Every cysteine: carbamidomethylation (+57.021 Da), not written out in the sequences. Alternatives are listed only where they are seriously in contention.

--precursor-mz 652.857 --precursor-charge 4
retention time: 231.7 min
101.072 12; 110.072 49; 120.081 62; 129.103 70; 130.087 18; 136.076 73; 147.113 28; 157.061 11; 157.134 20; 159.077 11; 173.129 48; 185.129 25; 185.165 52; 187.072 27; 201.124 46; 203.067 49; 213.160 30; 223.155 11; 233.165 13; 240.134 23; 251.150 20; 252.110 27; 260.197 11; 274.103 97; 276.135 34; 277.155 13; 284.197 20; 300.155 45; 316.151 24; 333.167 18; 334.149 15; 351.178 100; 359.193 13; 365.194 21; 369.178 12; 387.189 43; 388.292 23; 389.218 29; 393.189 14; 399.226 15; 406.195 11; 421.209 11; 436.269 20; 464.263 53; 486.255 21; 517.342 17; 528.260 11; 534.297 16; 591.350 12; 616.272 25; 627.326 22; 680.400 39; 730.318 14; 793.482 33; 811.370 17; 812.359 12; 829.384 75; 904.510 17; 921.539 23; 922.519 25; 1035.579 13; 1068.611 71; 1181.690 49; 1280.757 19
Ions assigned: imm Q = 101.072; imm H = 110.072; imm F = 120.081; y1-H2O = 129.103; y1-NH3 = 130.087; imm Y = 136.076; y1 = 147.113; int(AL-CO) = 157.134; int(DA-CO) = 159.077; int(LS-CO) = 173.129; int(AL) = 185.129; int(LV-CO) = 185.165; int(DA) = 187.072; int(LS) = 201.124; int(SD) = 203.067; int(LV) = 213.160; int(HL-CO) = 223.155; int(HL) = 251.150; int(NH) = 252.110; y2 = 260.197; int(SDA) = 274.103; int(FQ) = 276.135; int(LY) = 277.155; int(ALV) = 284.197; int(DAL) = 300.155; int(SDL) = 316.151; b3-H2O = 333.167; b3-NH3 = 334.149; b3 = 351.178; int(NHL) = 365.194; int(LSDA) = 387.189; y3 = 388.292; int(IFQ) = 389.218; int(DALV) = 399.226; b7-H2O++ = 406.195; int(YEK) = 421.209; a4 = 436.269; b4 = 464.263; int(NHLY) = 528.260; y9++ = 591.350; b5 = 627.326; y5 = 680.400; y6 = 793.482; b7-H2O = 811.370; b7-NH3 = 812.359; b7 = 829.384; y7-NH3 = 904.510; y7 = 921.539; y8 = 1068.611; y9 = 1181.690; y10 = 1280.757
Best match: VNHLYSDLSDALVIFQLYEKIK, probability 99%
Formula: C122H190N28O35; Monoisotopic mass: 2607.3948 Da; Matched intensity: 89%; Protein match: Plastin-2 (LCP1, P13796); Position in protein: 413-434

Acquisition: The sample was sourced from Homo sapiens. Experimental condition: material: peripheral blood mononuclear cells; treatment: inflammatory stimulation; extract: cytoplasmic protein fraction; method: Q Exactive, shotgun LC-MS/MS. The proteins underwent trypsin digestion. Frag. method: HCD.